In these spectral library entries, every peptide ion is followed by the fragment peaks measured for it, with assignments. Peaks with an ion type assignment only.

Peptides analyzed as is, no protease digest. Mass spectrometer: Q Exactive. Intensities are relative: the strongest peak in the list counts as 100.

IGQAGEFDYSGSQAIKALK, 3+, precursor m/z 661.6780
1) peak_mz 1002.595, y 100, annotation y10
2) peak_mz 915.564, y 73, annotation y9
3) peak_mz 459.329, y 60, annotation y4
4) peak_mz 1165.658, y 56, annotation y11
5) peak_mz 299.172, y 52, annotation b3
6) peak_mz 842.931, y 51, annotation y16++
7) peak_mz 331.234, y 42, annotation y3
8) peak_mz 1280.689, y 41, annotation y12
9) peak_mz 807.411, y 40, annotation y15++
10) peak_mz 574.329, y 33, annotation y11-H2O++
11) peak_mz 643.450, y 32, annotation y6
12) peak_mz 858.544, y 31, annotation y8
13) peak_mz 258.109, y 19, annotation int AGE
14) peak_mz 935.473, y 18, annotation y18++
15) peak_mz 171.113, y 17, annotation b2
16) peak_mz 147.113, y 17, annotation y1
17) peak_mz 714.381, y 15, annotation y13++
18) peak_mz 449.165, y 15, annotation int GEFD
19) peak_mz 583.335, y 15, annotation y11++
20) peak_mz 705.375, y 14, annotation y13-H2O++
Conf.: confident, 99%

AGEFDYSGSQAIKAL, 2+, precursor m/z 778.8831
1) peak_mz 331.234, y 100, annotation y3
2) peak_mz 258.109, y 62, annotation b3
3) peak_mz 874.502, y 50, annotation y9
4) peak_mz 1152.589, y 44, annotation y11
5) peak_mz 1037.562, y 43, annotation y10
6) peak_mz 187.071, y 30, annotation int GE
7) peak_mz 787.469, y 23, annotation y8
8) peak_mz 1299.668, y 23, annotation y12
9) peak_mz 502.194, y 18, annotation b5-H2O
10) peak_mz 515.356, y 18, annotation y5
11) peak_mz 242.186, y 17, annotation int IK
12) peak_mz 444.317, y 17, annotation y4
13) peak_mz 277.118, y 15, annotation int EF
14) peak_mz 230.113, y 14, annotation a3
15) peak_mz 449.167, y 13, annotation int GEFD
16) peak_mz 520.204, y 13, annotation b5
17) peak_mz 334.140, y 13, annotation int GEF
18) peak_mz 344.156, y 12, annotation int GSQA
19) peak_mz 159.076, y 7, annotation int GE-CO
20) peak_mz 263.103, y 7, annotation int FD
21) peak_mz 1113.455, y 7, annotation b11
22) peak_mz 203.139, y 7, annotation y2
23) peak_mz 200.140, y 7, annotation int KA
24) peak_mz 1135.568, y 6, annotation y11-NH3
25) peak_mz 249.124, y 6, annotation int EF-CO
26) peak_mz 683.268, y 6, annotation b6
27) peak_mz 251.102, y 6, annotation int YS
28) peak_mz 287.136, y 6, annotation int SQA
29) peak_mz 235.108, y 6, annotation int FD-CO
30) peak_mz 313.186, y 5, annotation int QAI
31) peak_mz 655.270, y 5, annotation a6
32) peak_mz 313.224, y 5, annotation y3-H2O
33) peak_mz 770.299, y 5, annotation b7
Conf.: confident, 99%

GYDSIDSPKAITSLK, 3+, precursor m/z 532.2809
1) peak_mz 193.097, y 100, annotation a2
2) peak_mz 687.879, y 32, annotation y13++
3) peak_mz 1059.607, y 19, annotation y10
4) peak_mz 857.546, y 18, annotation y8
5) peak_mz 630.366, y 17, annotation y12++
6) peak_mz 147.113, y 14, annotation y1
7) peak_mz 221.092, y 13, annotation b2
8) peak_mz 586.848, y 13, annotation y11++
9) peak_mz 944.582, y 12, annotation y9
10) peak_mz 632.398, y 11, annotation y6
11) peak_mz 472.793, y 10, annotation y9++
12) peak_mz 448.277, y 9, annotation y4
13) peak_mz 298.140, y 7, annotation int DSI-H2O
14) peak_mz 678.871, y 6, annotation y13-H2O++
15) peak_mz 530.305, y 5, annotation y10++
16) peak_mz 316.151, y 5, annotation int DSI
17) peak_mz 429.276, y 5, annotation y8++
18) peak_mz 598.356, y 5, annotation int PKAITS
Conf.: confident, 99%